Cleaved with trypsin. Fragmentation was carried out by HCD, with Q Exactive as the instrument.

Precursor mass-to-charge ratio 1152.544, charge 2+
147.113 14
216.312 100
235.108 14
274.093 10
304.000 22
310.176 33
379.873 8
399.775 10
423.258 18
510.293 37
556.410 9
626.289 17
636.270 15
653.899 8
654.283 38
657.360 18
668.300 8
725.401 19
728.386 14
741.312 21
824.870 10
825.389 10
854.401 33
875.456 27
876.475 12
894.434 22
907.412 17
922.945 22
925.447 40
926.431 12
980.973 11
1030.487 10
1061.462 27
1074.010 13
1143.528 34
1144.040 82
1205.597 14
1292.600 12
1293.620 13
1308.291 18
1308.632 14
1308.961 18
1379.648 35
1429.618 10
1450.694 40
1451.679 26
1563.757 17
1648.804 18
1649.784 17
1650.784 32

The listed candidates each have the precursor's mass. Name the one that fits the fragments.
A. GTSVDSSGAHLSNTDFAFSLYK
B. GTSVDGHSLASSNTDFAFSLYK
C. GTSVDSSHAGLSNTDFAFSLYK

Option B. b and y ions that find a matching peak: 11 for A, 20 for B and 11 for C.

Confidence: confident, 99%
Peak annotations: [(147.11, "y1"), (310.18, "y2"), (423.26, "y3"), (510.29, "y4"), (657.36, "y5"), (728.39, "y6"), (875.46, "y7"), (1205.60, "y10"), (1292.60, "y11"), (1379.65, "y12"), (1450.69, "y13"), (1563.76, "y14"), (1650.78, "y15"), (894.43, "y16(2+)"), (922.95, "y17(2+)"), (654.28, "b7"), (741.31, "b8"), (854.40, "b9"), (925.45, "b10"), (1429.62, "b15"), (636.27, "b7-H2O"), (907.41, "b10-H2O"), (626.29, "a7"), (1143.53, "precursor-H2O(2+)"), (1144.04, "precursor-NH3(2+)"), (235.11, "int. FS")]